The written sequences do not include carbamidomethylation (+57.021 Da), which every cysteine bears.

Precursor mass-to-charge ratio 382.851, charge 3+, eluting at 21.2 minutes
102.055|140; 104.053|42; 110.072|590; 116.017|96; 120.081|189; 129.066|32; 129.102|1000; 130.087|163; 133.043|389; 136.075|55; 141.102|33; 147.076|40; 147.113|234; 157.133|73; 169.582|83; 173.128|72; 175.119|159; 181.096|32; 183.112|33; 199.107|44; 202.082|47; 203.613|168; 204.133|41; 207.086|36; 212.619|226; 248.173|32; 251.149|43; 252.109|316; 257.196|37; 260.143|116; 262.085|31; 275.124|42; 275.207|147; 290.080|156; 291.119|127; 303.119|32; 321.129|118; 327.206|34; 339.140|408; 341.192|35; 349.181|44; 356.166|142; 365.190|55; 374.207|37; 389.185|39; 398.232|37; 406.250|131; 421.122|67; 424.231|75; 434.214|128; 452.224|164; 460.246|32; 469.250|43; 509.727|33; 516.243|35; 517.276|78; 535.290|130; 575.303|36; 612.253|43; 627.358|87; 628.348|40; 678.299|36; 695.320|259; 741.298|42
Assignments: 147.113 -> y1, 275.207 -> y2, 406.250 -> y3, 535.290 -> y4, 695.320 -> y5, 252.109 -> b2, 339.140 -> b3, 452.224 -> b4, 612.253 -> b5, 741.298 -> b6, 129.102 -> y1-H2O, 130.087 -> y1-NH3, 257.196 -> y2-H2O, 517.276 -> y4-H2O, 678.299 -> y5-NH3, 321.129 -> b3-H2O, 434.214 -> b4-H2O, 424.231 -> a4, 202.082 -> internal NS, 260.143 -> internal MK, 262.085 -> internal CE-CO, 290.080 -> internal CE, 389.185 -> internal EMK, 421.122 -> internal CEM, 102.055 -> immonium E, 104.053 -> immonium M, 110.072 -> immonium H, 133.043 -> immonium C(cam)
Assignment: HNSICEMKK 0.99
Mods: only the fixed ones | Calculated monoisotopic mass: 1145.5321 Da | Intensity explained: 68% | Bonds covered: 7 of 8 | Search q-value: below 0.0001 | Observed mass: 1145.531 Da

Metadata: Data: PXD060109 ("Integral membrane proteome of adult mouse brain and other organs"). Biological source: Mus musculus. The sample: genotype: wild type; material: spleen; extract: integral membrane fraction (carbonate-extracted); time: adult. Digestion protease: trypsin.